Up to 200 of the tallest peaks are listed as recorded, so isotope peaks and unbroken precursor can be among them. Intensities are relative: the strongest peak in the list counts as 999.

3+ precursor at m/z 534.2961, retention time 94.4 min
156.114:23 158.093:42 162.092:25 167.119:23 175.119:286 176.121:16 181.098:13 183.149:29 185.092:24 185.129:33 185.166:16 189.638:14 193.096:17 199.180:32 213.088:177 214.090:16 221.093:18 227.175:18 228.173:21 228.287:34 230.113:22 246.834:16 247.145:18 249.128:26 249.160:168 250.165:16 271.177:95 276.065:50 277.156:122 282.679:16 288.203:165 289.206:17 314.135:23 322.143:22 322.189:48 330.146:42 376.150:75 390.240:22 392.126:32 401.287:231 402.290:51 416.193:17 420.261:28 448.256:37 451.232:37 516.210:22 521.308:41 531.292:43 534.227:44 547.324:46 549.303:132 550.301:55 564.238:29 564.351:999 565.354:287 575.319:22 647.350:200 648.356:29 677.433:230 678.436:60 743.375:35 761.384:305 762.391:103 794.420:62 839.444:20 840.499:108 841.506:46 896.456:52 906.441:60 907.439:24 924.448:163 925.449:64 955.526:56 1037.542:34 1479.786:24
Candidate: KVGYTPDYIYLLR
Confidence: 0.99
Elemental formula: C77H117N17O20 | Mass error: +0.2 ppm | Backbone bonds with an ion: 10 of 12 | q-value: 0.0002 | Precursor neutral mass: 1599.866 Da | Residues whose order the peaks leave open: K1-V2, G3-Y4
Matched peaks: 158.09 [y_1-NH3+] | 175.12 [y_1+] | 176.12 [y_1+ iso1] | 185.09 [PD-CO internal] | 193.10 [GY-CO internal] | 199.18 [LL-CO internal] | 213.09 [PD internal] | 214.09 [PD internal iso1] | 221.09 [GY internal] | 227.18 [LL internal] | 228.17 [b_2+] | 249.16 [YI-CO internal] | 250.17 [YI-CO internal iso1] | 271.18 [y_2-NH3+] | 277.16 [YI internal] | 282.68 [y_4++] | 288.20 [y_2+] | 289.21 [y_2+ iso1] | 314.14 [TPD internal] | 376.15 [PDY internal] | 390.24 [IYL internal] | 401.29 [y_3+] | 402.29 [y_3+ iso1] | 420.26 [a_4+] | 448.26 [b_4+] | 521.31 [a_5+] | 531.29 [b_5-H2O+] | 547.32 [y_4-NH3+] | 549.30 [b_5+] | 564.35 [y_4+] | 565.35 [y_4+ iso1] | 677.43 [y_5+] | 678.44 [y_5+ iso1] | 743.38 [b_7-H2O+] | 761.38 [b_7+] | 762.39 [b_7+ iso1] | 840.50 [y_6+] | 841.51 [y_6+ iso1] | 896.46 [a_8+] | 906.44 [b_8-H2O+] | 907.44 [b_8-H2O+ iso1] | 924.45 [b_8+] | 925.45 [b_8+ iso1] | 955.53 [y_7+]
Likely interfering peptide: DC[Carbamidomethyl]FPVEFR/2 at m/z 535.24, with 276.07 [b_2+] | 322.19 [y_2+] | 451.23 [y_3+] | 550.30 [y_4+] | 647.35 [y_5+] | 794.42 [y_6+]

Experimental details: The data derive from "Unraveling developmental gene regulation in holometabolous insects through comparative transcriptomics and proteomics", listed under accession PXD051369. The sample was obtained from Bombyx mori. Sample details: material: whole animal; time: egg, freshly laid (white); stage: egg. Protein cleavage by trypsin. Recorded with HCD fragmentation (instrument: Orbitrap Exploris 480).